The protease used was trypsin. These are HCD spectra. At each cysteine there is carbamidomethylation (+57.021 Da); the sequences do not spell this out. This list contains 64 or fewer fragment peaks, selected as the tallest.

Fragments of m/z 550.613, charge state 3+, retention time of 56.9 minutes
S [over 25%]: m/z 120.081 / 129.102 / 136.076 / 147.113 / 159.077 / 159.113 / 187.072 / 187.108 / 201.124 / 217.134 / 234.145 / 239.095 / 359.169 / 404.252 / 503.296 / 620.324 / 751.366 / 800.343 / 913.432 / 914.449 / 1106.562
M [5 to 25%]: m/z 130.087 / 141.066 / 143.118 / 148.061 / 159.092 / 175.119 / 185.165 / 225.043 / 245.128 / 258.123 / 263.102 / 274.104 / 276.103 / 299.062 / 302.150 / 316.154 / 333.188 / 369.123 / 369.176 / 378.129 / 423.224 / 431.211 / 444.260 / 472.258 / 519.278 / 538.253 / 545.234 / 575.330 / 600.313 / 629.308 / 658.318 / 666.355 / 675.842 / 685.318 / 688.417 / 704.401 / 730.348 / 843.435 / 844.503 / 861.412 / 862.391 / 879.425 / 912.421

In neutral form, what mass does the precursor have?
Result 1648.817 Da; calc: (m/z − 1.00728) × 3.

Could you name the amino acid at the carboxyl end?
Lysine (K).

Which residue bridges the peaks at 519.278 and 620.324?
Peak-to-peak difference 101.046; matches threonine (T), residue mass 101.048.

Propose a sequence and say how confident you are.
GEIPFGGIQMTDGISK 0.99

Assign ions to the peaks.
imm F at 120.081 | y1-H2O at 129.102 | y1-NH3 at 130.087 | y1 at 147.113 | a2 at 159.077 | b2 at 187.072 | y2 at 234.145 | int TDG at 274.104 | y6-NH3^2 at 302.150 | int PFGG at 359.169 | y4 at 404.252 | y8-H2O^2 at 431.211 | int PFGGI at 472.258 | y5 at 519.278 | int PFGGIQ at 600.313 | y6 at 620.324 | b7 at 658.318 | y13^2 at 675.842 | y7 at 751.366 | y8-H2O at 861.412 | y8-NH3 at 862.391 | y8 at 879.425 | y11 at 1106.562
Probably co-isolated: SGPPDALVDMYGISAR (3+), giving y1 at 175.119 | y3 at 333.188 | y5 at 503.296 | y6 at 666.355 | y8 at 912.421